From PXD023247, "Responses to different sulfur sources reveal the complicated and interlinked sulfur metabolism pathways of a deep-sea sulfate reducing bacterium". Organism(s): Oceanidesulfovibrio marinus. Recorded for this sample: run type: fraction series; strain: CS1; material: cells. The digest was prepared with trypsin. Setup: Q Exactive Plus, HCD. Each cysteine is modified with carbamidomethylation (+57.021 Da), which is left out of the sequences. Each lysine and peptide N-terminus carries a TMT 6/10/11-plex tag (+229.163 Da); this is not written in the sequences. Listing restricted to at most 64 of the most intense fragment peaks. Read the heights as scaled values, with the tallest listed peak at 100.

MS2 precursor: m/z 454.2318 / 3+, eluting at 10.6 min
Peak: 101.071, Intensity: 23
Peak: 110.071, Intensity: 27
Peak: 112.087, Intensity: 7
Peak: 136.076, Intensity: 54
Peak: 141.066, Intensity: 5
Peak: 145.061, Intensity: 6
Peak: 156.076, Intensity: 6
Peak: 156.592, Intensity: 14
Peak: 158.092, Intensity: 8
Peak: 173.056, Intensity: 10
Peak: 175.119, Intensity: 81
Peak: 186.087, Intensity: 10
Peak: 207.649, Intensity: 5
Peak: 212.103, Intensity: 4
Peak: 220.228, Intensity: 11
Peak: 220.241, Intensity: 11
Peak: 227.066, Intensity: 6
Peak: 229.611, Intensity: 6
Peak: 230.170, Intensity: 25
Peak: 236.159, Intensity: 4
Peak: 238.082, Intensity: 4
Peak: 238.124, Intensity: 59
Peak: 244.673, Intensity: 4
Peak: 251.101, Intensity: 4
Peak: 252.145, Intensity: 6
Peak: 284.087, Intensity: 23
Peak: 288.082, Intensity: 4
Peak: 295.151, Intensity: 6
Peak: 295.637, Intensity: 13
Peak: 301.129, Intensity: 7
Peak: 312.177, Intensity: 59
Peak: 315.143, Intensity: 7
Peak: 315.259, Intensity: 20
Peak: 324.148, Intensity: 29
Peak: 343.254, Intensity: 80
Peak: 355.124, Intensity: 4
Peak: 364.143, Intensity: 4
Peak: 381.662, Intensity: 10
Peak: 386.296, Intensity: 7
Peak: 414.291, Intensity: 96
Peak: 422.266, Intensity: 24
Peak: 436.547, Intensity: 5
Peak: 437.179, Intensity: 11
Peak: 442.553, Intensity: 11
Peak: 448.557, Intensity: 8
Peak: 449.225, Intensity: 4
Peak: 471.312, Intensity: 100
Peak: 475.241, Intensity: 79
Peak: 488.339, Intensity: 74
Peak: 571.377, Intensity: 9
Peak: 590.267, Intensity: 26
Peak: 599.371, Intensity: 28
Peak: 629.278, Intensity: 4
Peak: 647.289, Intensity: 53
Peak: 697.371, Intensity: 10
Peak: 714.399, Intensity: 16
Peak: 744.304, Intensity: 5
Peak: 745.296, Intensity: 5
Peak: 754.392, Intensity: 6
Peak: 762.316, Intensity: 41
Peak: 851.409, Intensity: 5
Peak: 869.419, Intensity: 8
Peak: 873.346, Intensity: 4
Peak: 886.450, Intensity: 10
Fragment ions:
ion	m/z
y1 +R	175.12
y2 +H	312.18
y2 2+	156.59
y3 +Y	475.24
y3 2+	238.12
y4 +D	590.27
y4 2+	295.64
y5 +G	647.29
y5 2+	324.15
y6 +D	762.32
y6 2+	381.66
b1 +I	343.25
b2 +A	414.29
b3 +G	471.31
b4 +Q	599.37
b5 +D	714.40
b7 +GD	886.45
y1-NH3	158.09
y2-NH3	295.15
y3-NH3 2+	229.61
y5-H2O	629.28
y5-H2O 2+	315.14
y6-H2O	744.30
y6-NH3	745.30
y7-NH3	873.35
y7-NH3 2+	437.18
b5-NH3	697.37
b6-NH3	754.39
b7-NH3	869.42
a1	315.26
a2	386.30
a4	571.38
parent-NH3 3+	448.56
int(DG-CO)	145.06
int(DG)	173.06
int(GQ)	186.09
int(DGD)	288.08
int(YH)	301.13
imm Q	101.07
imm H	110.07
imm R-NH3	112.09
imm Y	136.08
intact tag	230.17
Potential peptides:
1. IAGQDGDYHR - near certain
Elemental formula: C55[13C]4H90N17[15N]O19 | Measured neutral mass: 1359.674 Da